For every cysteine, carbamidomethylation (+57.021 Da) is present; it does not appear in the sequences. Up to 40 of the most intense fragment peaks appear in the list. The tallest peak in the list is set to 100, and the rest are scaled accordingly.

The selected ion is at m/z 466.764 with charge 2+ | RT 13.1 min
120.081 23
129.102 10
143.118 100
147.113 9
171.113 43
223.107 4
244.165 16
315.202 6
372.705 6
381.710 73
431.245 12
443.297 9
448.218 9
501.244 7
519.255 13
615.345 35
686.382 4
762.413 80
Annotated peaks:
147.113  y1+ +K
244.165  y2+ +P
315.202  y3+ +A
443.297  y4+ +K
615.345  y6+ +GD
762.413  y7+ +F
381.710  y7++
431.245  y8++ +V
171.113  b2+ +AV
129.102  y1-H2O+
372.705  y7-H2O++
143.118  a2+
448.218  internal FGDK
120.081  immonium F
Sequences that fit:
1) AVFGDKAPK - 0.99
Modifications: none
Molecular formula: C43H69N11O12
Monoisotopic mass: 931.5127 Da
Intensity explained: 94%
Bond coverage: 7 of 8

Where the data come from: Sample conditions: material: biological traces on historical clothing; extract: SDS-PAGE single band, trypsin digest. Digested with trypsin. Instrument | Orbitrap Astral.